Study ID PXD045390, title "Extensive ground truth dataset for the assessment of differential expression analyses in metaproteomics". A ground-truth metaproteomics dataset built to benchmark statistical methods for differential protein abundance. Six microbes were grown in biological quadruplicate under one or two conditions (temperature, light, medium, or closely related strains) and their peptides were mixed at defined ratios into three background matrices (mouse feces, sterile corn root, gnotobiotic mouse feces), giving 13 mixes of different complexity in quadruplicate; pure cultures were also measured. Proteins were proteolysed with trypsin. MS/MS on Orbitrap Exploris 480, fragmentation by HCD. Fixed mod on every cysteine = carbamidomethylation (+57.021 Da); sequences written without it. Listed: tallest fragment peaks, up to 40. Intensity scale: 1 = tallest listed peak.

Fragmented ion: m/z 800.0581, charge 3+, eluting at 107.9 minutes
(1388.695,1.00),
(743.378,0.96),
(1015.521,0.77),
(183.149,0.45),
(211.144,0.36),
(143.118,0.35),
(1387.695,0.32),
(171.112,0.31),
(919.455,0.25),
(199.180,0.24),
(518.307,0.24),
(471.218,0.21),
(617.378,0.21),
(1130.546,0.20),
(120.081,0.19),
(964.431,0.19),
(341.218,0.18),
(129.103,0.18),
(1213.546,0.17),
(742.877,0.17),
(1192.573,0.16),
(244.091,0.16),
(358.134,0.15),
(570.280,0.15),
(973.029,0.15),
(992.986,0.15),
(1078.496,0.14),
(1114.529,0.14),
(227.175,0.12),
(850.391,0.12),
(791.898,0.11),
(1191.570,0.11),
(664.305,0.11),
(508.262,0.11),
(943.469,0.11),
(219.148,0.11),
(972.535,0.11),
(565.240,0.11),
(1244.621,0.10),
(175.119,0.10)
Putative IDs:
1. VADGAFTSDYKLDPGEDVPVFR | fairly confident, 90%
PTMs: none; Explained intensity: 33%; Order not shown by the fragments: V1-A2, D3-A5, T7-L12, P14-D17, P19-F21
Fragment assignments: 120.081 = Imm-F, 143.118 = a2, 171.112 = b2, 175.119 = y1, 244.091 = internal ADG, 508.262 = y9++, 518.307 = y4, 617.378 = y5, 919.455 = y16++, 992.986 = y17++, 1015.521 = y9, 1114.529 = y20++, 1130.546 = y10